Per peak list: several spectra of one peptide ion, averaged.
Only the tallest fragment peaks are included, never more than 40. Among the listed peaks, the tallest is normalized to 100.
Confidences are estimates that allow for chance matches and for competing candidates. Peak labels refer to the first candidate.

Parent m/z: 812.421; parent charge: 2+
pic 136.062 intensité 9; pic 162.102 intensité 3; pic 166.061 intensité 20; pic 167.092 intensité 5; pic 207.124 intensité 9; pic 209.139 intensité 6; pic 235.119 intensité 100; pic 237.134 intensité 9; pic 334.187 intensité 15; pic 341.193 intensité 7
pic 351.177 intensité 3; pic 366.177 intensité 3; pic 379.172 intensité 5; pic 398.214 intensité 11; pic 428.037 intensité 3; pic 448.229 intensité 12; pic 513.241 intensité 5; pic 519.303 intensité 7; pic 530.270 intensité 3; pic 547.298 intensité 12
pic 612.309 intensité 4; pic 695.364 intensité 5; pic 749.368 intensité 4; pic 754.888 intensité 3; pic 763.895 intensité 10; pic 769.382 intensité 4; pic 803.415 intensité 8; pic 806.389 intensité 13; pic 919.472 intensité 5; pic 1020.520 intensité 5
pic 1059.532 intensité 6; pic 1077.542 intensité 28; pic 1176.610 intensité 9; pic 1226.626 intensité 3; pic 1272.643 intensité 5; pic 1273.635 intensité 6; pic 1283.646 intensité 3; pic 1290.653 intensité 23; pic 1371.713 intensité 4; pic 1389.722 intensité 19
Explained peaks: 398.214 [y3 +H(+57.02)GK] | 513.241 [y4 +D] | 612.309 [y5 +V] | 749.368 [y6 +H] | 806.389 [y7 +G] | 919.472 [y8 +I] | 1020.520 [y9 +T] | 1077.542 [y10 +G] | 1176.610 [y11 +V] | 1290.653 [y12 +N] | 1389.722 [y13 +V] | 695.364 [y13^2] | 763.895 [y14^2 +H] | 235.119 [b2 +PH] | 334.187 [b3 +V] | 448.229 [b4 +N] | 547.298 [b5 +V] | 1226.626 [b12] | 1059.532 [y10-18] | 1272.643 [y12-18] | 1273.635 [y12-17] | 1371.713 [y13-18] | 754.888 [y14-18^2] | 530.270 [b5-17] | 207.124 [a2] | 519.303 [a5] | 803.415 [precursor-18^2] | 209.139 [internal HV-28] | 237.134 [internal HV] | 351.177 [internal HVN]
Matches:
- PHVNVGTIGHVDH(+57.02)GK	very likely
- PHVNVGTIGHVD(+57.02)HGK	long shot
The fragments leave the site open.
Stretches of unproven order: H13-K15

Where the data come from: Sample from Escherichia coli. The data were collected using HCD fragmentation.